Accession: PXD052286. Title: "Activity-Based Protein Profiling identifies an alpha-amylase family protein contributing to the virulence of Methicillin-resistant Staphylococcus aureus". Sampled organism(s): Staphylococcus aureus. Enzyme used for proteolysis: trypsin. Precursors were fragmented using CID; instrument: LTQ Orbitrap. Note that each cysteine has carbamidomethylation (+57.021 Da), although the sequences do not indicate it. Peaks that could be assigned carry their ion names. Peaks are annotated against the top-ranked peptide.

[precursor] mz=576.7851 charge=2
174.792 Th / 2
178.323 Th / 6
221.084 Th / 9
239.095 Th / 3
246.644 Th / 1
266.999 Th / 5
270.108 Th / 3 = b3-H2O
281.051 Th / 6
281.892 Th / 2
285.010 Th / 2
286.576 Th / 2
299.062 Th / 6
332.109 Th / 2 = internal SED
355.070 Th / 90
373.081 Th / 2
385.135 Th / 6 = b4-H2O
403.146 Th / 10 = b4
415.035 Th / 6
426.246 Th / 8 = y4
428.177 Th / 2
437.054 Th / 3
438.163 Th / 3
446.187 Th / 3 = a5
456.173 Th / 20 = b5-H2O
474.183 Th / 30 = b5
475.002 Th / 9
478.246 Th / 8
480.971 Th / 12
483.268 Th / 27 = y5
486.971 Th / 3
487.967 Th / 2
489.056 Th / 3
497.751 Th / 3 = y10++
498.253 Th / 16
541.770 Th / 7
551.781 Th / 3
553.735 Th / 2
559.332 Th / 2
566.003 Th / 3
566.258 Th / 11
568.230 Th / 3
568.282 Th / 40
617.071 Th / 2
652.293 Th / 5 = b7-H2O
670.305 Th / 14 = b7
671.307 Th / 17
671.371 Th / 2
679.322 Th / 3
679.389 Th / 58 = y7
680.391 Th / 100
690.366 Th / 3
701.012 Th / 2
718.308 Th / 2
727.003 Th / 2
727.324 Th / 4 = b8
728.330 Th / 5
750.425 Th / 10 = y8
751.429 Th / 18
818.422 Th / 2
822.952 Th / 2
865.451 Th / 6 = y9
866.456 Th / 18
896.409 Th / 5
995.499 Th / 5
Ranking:
1. ASEDAPVGPGPR (very strong, 99%)
Modifications: none; Elemental formula: C48H77N15O18; Error: -1.3 ppm; Matched intensity: 31%; Bonds covered: 6 of 11; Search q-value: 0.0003; Protein match: Putative dipeptidase SAV1751 (SAV1751, Q7A2R1); Measured neutral mass: 1151.556 Da; Residues whose order the peaks leave open: A1-S2, P6-V7, P9-R12